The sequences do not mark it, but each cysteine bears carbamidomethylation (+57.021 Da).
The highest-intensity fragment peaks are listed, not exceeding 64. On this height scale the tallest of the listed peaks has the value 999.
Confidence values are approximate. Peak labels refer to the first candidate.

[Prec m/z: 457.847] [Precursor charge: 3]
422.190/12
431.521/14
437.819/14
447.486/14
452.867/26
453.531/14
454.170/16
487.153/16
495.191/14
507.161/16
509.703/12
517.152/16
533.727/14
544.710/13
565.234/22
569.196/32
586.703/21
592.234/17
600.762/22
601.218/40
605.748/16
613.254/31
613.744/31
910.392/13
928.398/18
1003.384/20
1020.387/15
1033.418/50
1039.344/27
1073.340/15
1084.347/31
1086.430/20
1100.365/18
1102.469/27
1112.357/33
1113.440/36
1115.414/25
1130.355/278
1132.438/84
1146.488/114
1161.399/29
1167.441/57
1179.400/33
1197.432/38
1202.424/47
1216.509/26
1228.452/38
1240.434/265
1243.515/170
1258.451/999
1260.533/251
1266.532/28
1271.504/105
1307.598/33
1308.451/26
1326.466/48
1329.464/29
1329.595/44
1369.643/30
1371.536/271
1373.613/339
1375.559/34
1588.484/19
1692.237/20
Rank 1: not identified

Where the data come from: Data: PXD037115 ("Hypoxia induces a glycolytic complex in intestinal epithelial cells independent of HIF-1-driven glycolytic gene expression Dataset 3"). The sample material stems from Homo sapiens. Conditions of this sample: strain: Caco-2; material: cells. Protein digestion was performed with trypsin. The instrument in this experiment was Q Exactive. Fragment m/z values are singly charged equivalents where a charge could be assigned, and as recorded otherwise.